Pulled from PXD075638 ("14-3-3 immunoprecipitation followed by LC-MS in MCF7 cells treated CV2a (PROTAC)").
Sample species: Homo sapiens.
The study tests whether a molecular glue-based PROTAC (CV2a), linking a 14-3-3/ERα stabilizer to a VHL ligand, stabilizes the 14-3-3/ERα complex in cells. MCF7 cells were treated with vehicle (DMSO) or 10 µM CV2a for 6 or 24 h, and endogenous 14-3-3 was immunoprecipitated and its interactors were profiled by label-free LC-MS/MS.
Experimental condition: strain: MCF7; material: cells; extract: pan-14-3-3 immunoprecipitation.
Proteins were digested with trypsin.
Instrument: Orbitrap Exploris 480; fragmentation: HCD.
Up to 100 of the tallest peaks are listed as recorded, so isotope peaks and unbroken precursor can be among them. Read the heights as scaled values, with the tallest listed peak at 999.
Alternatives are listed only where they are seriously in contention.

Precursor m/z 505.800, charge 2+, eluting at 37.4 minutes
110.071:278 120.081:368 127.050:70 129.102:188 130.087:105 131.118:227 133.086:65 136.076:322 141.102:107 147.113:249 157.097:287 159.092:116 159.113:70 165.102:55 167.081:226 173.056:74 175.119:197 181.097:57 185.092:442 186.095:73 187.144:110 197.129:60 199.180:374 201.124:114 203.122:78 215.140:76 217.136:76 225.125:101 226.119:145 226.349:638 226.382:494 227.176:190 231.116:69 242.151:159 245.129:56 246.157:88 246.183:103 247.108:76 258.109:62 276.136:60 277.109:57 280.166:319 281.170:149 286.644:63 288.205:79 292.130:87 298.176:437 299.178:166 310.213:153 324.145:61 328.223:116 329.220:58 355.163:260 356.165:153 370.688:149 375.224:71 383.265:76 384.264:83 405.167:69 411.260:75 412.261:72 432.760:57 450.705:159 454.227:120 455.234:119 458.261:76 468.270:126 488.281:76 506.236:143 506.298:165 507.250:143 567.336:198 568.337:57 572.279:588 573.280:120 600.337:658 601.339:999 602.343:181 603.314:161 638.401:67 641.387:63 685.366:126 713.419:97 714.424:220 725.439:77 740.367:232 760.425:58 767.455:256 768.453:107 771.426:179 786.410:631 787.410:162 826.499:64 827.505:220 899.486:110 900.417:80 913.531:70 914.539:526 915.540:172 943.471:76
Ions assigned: {"147.11": "y1", "246.18": "y2", "375.22": "y3", "600.34": "y5", "713.42": "y6", "826.50": "y7", "913.53": "y8", "185.09": "b2", "298.18": "b3", "411.26": "b4", "129.10": "y1-H2O", "130.09": "y1-NH3", "167.08": "b2-H2O", "280.17": "b3-H2O", "157.10": "a2", "383.27": "a4", "355.16": "internal-PQE", "454.23": "internal-PQEV", "186.10": "b2 13C", "299.18": "b3 13C"}
Ranking: {"PSLIPQEVK": "99%"}
Mods: none; Formula: C46H79N11O14; Theoretical neutral mass: 1009.5808 Da; Intensity explained: 24%; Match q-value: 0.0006; Protein: Ataxin-1 (ATXN1, P54253); Protein positions: 796-804; Taxon: Homo sapiens; Measured neutral mass: 1009.585 Da; Order not shown by the fragments: P5-Q6